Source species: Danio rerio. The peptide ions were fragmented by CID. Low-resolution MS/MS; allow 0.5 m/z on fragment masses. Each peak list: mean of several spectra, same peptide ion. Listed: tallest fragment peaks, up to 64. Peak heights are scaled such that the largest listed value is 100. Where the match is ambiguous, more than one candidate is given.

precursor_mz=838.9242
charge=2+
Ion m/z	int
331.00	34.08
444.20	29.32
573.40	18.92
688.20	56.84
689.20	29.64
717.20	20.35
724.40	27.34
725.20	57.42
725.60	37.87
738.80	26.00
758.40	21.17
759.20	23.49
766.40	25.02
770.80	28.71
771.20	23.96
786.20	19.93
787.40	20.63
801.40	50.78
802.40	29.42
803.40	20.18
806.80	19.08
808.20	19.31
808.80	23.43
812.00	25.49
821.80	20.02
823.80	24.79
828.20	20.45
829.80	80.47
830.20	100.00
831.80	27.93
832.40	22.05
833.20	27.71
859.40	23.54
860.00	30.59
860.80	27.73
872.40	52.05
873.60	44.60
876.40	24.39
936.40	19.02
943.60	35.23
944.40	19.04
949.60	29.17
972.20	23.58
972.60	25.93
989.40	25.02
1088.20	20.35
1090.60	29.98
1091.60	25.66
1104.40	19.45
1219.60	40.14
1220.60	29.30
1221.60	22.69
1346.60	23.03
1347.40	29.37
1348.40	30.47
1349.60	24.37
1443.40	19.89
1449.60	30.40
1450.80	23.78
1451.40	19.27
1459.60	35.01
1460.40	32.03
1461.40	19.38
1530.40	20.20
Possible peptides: {"NLTEEM(+15.99)AALDEIIAK": "99%"}
Modified residues: oxidation on M6
Molecular formula: C71H121N17O27S
Theoretical neutral mass: 1675.8339 Da
Share of listed intensity explained: 50%
Bonds covered: 12 of 14
Explained peaks: 331.00 -> y3, 444.20 -> y4, 573.40 -> y5, 688.20 -> y6, 689.20 -> y6 M+1, 717.20 -> b6-NH3, 725.20 -> y13^2, 801.40 -> y7, 802.40 -> y7 M+1, 830.20 -> precursor-H2O^2, 859.40 -> b8-NH3, 872.40 -> y8, 876.40 -> b8, 943.60 -> y9, 944.40 -> y9 M+1, 972.20 -> b9-NH3, 989.40 -> b9, 1090.60 -> y10, 1091.60 -> y10 M+1, 1104.40 -> b10, 1219.60 -> y11, 1220.60 -> y11 M+1, 1346.60 -> b12, 1348.40 -> y12, 1349.60 -> y12 M+1, 1449.60 -> y13, 1459.60 -> b13, 1460.40 -> b13 M+1